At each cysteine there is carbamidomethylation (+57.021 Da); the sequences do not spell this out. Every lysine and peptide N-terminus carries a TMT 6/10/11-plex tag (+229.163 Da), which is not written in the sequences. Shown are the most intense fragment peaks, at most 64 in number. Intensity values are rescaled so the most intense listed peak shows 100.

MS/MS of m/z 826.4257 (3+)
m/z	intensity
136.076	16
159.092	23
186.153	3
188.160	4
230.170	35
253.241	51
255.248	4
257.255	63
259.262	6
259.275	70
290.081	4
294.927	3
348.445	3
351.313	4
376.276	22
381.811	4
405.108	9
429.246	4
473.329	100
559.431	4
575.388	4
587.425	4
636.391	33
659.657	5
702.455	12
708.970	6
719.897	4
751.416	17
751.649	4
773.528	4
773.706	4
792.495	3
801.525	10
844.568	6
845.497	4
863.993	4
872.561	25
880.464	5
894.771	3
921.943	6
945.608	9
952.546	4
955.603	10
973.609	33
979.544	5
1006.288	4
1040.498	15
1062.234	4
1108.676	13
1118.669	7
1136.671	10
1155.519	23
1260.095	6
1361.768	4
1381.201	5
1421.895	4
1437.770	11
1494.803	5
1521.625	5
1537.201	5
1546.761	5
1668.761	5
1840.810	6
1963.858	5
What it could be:
1. KDVATYWDCEDYPK, 0.99
Modified residues: only the fixed ones | Formula: C104[13C]12H172N21[15N]3O33S | Calculated mass: 2476.2553 Da | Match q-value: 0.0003 | Taxon: Mytilus galloprovincialis | Observed mass: 2476.255 Da | Order not shown by the fragments: none
Peaks accounted for:
136.076	16	imm. Y
159.092	23	imm. W
186.153	3	?
188.160	4	?
230.170	35	whole tag
253.241	51	?
255.248	4	?
257.255	63	?
259.262	6	?
259.275	70	?
290.081	4	int. CE
294.927	3	?
348.445	3	?
351.313	4	?
376.276	22	y1
381.811	4	?
405.108	9	int. DCE
429.246	4	?
473.329	100	y2
559.431	4	a1
575.388	4	?
587.425	4	b1
636.391	33	y3
659.657	5	?
702.455	12	b2
708.970	6	?
719.897	4	?
751.416	17	y4
751.649	4	?
773.528	4	a3
773.706	4	?
792.495	3	?
801.525	10	b3
844.568	6	a4
845.497	4	?
863.993	4	?
872.561	25	b4
880.464	5	y5
894.771	3	?
921.943	6	?
945.608	9	a5
952.546	4	?
955.603	10	b5-H2O
973.609	33	b5
979.544	5	?
1006.288	4	?
1040.498	15	y6
1062.234	4	?
1108.676	13	a6
1118.669	7	b6-H2O
1136.671	10	b6
1155.519	23	y7
1260.095	6	?
1361.768	4	?
1381.201	5	?
1421.895	4	?
1437.770	11	b8
1494.803	5	?
1521.625	5	?
1537.201	5	?
1546.761	5	?
1668.761	5	?
1840.810	6	?
1963.858	5	?

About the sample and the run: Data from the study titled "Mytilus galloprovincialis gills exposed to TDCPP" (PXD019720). Source organism: Mytilus galloprovincialis. The sample: run type: fraction series; material: gills; mixed conditions: control, solvent control (acetone) and TDCPP 10 µg/L at 7 and 28 days; extract: high pH reversed-phase peptide fraction; fraction: fraction 4. Enzyme used for proteolysis: trypsin. Mass spectrometer: LTQ Orbitrap Elite.